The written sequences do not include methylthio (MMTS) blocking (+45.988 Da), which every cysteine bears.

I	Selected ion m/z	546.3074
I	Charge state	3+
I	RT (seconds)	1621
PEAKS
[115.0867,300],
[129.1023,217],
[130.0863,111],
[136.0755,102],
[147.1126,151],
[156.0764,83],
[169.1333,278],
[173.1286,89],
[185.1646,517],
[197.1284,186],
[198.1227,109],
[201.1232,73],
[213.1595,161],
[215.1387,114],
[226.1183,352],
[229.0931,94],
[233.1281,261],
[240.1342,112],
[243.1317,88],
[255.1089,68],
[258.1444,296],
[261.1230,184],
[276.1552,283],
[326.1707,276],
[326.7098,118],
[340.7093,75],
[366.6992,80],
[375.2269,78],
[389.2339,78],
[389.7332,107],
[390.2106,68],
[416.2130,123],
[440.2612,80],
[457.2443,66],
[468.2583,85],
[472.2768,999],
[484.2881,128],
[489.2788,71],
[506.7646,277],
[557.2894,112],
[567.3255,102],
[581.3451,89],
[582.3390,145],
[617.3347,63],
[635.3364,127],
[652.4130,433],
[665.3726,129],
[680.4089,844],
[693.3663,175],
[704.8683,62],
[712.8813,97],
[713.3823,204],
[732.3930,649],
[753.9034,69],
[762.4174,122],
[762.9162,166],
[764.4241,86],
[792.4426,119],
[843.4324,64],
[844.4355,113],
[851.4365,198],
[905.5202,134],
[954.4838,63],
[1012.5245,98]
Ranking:
1. IVDRPVPQPYPVEK (0.99)
Mods: none
Chemical formula: C76H121N19O21
Precursor error: +1.2 ppm
Share of listed intensity explained: 70%
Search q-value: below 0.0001
Protein: Skin secretory protein xP2-like (LOC108252384, A0A1S4EBM6)
Taxon: Diaphorina citri
Neutral mass: 1635.900 Da
Marked peaks:
129.10,y1-H2O
130.09,y1-NH3
136.08,Imm-Y
147.11,y1
169.13,int. PV-CO
185.16,a2
197.13,int. PV
198.12,int. PQ-CO
213.16,b2
226.12,int. PQ
233.13,int. PY-CO
258.14,y2-H2O
261.12,int. PY
276.16,y2
326.17,int. PVE
340.71,b6++
366.70,y6++
375.23,y3
389.23,b7++
457.24,int. PYPV
468.26,int. VDRP
472.28,y4
484.29,b4
581.35,b5
617.33,y5-H2O
635.34,y5
652.41,a6
680.41,b6
712.88,y12++
732.39,y6
753.90,y13-NH3++
762.42,y13++
762.92,y13++ isotope
843.43,y7-NH3
905.52,b8

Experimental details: The sample was obtained from Diaphorina citri. Protease used: trypsin. Instrument of acquisition: Q Exactive.